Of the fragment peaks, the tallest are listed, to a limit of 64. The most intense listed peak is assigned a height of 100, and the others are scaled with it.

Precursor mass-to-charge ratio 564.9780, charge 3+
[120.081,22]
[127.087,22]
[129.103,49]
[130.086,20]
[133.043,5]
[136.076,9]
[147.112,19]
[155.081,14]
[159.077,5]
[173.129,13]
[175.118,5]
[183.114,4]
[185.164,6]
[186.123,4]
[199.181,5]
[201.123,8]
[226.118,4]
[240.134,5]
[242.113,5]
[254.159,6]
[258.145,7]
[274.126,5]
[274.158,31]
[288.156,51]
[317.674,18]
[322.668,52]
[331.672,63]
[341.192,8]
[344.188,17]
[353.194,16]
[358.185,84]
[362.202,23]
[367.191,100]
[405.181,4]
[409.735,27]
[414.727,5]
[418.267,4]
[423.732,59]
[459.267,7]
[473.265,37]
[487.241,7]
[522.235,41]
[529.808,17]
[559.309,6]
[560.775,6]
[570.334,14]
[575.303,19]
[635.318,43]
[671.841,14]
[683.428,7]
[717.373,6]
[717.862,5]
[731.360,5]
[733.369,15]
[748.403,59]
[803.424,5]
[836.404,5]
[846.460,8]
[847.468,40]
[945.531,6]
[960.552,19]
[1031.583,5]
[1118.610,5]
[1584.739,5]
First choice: RPSPHSALVLLC(+57.02)SQK
Probability correct: 0.99
Modifications: carbamidomethylation on C12; Elemental formula: C73H125N23O21S; Bond coverage: 11 of 14; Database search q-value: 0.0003; Taxon: Verticillium dahliae; Observed mass: 1691.912 Da; Order not fixed by the main ion series: R1-P2, P4-H5, S13-Q14
Fragment matches: 129.103 (y1-18); 130.086 (y1-17); 133.043 (immonium C(cam)); 147.112 (y1); 159.077 (internal SA); 254.159 (b2); 258.145 (y2-17); 288.156 (b5^2); 322.668 (b6-18^2); 331.672 (b6^2); 341.192 (b3); 344.188 (y3-18); 358.185 (b7-18^2); 362.202 (y3); 367.191 (b7^2); 414.727 (b8-18^2); 423.732 (b8^2); 473.265 (b9^2); 522.235 (y4); 529.808 (b10^2); 559.309 (prec-17^3); 575.303 (b5); 635.318 (y5); 733.369 (b7); 748.403 (y6); 846.460 (b8); 847.468 (y7); 945.531 (b9); 960.552 (y8); 1031.583 (y9); 1118.610 (y10)

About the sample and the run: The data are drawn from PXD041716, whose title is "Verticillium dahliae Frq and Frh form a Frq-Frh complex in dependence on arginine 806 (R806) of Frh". Sampled organism(s): Verticillium dahliae JR2. Conditions of this sample: strain: JR2; material: mycelium; medium: simulated xylem medium (liquid); time: 2 days. The proteins were cleaved with trypsin. Acquisition details: instrument Q Exactive HF, fragmentation HCD.